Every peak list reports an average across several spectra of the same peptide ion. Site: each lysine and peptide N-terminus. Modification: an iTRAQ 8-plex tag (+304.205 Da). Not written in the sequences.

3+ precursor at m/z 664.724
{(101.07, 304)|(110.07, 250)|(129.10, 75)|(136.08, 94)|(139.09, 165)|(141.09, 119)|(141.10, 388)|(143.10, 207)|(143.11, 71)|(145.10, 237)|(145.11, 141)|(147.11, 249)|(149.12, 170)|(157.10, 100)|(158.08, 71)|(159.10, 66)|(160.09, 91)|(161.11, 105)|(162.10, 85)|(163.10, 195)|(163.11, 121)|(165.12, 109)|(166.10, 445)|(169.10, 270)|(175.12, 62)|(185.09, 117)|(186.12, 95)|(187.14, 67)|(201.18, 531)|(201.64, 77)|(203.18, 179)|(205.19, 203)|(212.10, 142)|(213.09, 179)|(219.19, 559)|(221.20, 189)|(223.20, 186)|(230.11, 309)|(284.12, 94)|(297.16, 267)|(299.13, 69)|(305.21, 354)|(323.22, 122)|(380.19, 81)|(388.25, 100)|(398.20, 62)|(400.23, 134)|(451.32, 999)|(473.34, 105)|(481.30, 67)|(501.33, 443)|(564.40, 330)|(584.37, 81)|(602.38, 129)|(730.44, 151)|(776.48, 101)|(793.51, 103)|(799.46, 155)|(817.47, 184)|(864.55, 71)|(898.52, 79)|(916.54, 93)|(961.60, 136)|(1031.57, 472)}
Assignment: PVTQSVDPAQTLK
P(correct): 99%
Protein match: Orotidine 5'-phosphate decarboxylase (pyrF, P08244); Protein positions: 223-235; Taxon: Escherichia coli
Explained peaks:
451.32: y1
564.40: y2
793.51: y4
864.55: y5
961.60: y6
481.30: y6(2+)
501.33: b2
602.38: b3
730.44: b4
817.47: b5
916.54: b6
1031.57: b7
776.48: y4-NH3
388.25: y4-H2O(2+)
584.37: b3-H2O
799.46: b5-H2O
898.52: b6-H2O
473.34: a2
284.12: DPA internal
297.16: PAQ internal
398.20: PAQT internal
101.07: immonium Q
305.21: cleaved tag

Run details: Source species: Escherichia coli. Ion dissociation was performed by HCD.